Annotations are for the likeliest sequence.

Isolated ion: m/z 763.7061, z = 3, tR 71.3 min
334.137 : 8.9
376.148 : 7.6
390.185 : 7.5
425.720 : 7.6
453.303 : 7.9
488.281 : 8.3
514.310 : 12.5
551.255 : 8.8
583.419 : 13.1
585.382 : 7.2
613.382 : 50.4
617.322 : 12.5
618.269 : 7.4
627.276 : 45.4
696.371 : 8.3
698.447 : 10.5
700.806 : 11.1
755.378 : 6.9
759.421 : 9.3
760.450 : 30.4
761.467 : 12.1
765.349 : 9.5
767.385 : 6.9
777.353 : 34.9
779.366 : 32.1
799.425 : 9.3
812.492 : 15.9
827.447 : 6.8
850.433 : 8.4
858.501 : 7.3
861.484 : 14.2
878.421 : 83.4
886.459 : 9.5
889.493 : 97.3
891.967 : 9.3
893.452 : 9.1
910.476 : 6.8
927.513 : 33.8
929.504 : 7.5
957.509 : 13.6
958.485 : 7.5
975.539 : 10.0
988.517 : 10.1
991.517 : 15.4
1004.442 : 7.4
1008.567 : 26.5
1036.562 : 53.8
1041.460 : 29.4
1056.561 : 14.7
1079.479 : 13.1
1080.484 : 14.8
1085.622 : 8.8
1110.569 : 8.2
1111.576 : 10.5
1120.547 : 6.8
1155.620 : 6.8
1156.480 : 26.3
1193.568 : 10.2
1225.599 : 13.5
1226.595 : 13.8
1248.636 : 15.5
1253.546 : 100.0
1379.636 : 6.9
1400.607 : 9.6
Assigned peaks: 376.148: internal PDY | 488.281: y4 | 514.310: b4 | 585.382: a5 | 613.382: b5 | 617.322: y5 | 618.269: y10-18^2 | 627.276: y10^2 | 700.806: y11^2 | 760.450: b6 | 777.353: y6 | 889.493: b7 | 1008.567: a8 | 1036.562: b8 | 1041.460: y8 | 1156.480: y9 | 1248.636: b10 | 1253.546: y10 | 1400.607: y11
Top candidate: RFPLVFEFPDYTC[+57.0215]EELAR
Confidence in the match: 0.99
Also possible: none
Theoretical neutral mass: 2288.0936 Da; Matched intensity: 51%; Bonds covered: 10 of 17; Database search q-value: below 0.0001; Taxon: Phaeodactylum tricornutum; Observed mass: 2288.096 Da

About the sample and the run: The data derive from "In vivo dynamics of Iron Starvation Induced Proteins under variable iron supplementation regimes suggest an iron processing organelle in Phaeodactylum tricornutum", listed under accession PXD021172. The specimen is from Phaeodactylum tricornutum. Experimental condition: material: cells. The protein sample was treated with trypsin for digestion. The instrument was Q Exactive Plus.